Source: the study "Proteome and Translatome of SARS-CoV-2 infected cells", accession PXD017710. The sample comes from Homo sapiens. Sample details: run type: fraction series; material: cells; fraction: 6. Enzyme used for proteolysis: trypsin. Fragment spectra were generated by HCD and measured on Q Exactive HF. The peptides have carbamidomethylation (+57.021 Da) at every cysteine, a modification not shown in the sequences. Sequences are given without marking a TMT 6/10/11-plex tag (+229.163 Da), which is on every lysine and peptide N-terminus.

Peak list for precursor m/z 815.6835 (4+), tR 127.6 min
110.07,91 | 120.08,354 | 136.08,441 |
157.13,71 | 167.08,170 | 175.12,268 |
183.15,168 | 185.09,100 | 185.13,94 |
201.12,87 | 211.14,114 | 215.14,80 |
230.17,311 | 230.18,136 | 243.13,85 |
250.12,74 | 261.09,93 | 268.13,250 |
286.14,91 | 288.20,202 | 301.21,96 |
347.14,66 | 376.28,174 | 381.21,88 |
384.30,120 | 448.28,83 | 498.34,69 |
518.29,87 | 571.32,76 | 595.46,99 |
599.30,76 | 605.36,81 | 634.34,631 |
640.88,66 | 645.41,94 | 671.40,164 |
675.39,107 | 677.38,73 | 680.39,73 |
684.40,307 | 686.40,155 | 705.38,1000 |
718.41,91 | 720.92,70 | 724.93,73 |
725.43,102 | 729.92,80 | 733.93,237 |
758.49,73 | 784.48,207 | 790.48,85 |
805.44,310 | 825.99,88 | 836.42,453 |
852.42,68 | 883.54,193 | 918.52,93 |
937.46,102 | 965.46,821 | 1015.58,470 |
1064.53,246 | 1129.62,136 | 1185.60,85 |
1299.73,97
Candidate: AFADAMEVIPSTLAENAGLNPISTVTELR
Reliability: secure, 99%
Elemental formula: C140[13C]4H236N35[15N]O47S
Intensity explained: 66%
Cleavages seen: 16 of 28
Protein: T-complex protein 1 subunit delta (CCT4, P50991)
Protein positions: 453-481
Taxon: Homo sapiens
Neutral mass: 3258.705 Da
Order not fixed by the main ion series: A3-D4, I9-A17, G18-L19, T24-V25, T26-E27
Ions assigned:
- 120.08: imm F
- 157.13: int(LA-CO)
- 167.08: int(PS-H2O)
- 175.12: y1
- 183.15: int(IP-CO)
- 185.09: int(PS)
- 185.13: int(LA)
- 201.12: int(IS)
- 211.14: int(IP)
- 215.14: int(TL)
- 230.17: cleaved tag
- 243.13: int(EL)
- 261.09: int(ME)
- 268.13: int(PST-H2O)
- 286.14: int(PST)
- 288.20: y2
- 301.21: b1
- 448.28: b2
- 518.29: y4
- 599.30: int(PSTLAE)
- 634.34: b4
- 677.38: a5
- 705.38: b5
- 718.41: y6
- 805.44: y7
- 836.42: b6
- 918.52: y8
- 937.46: a7
- 965.46: b7
- 1015.58: y9
- 1064.53: b8
- 1129.62: y10
- 1299.73: y12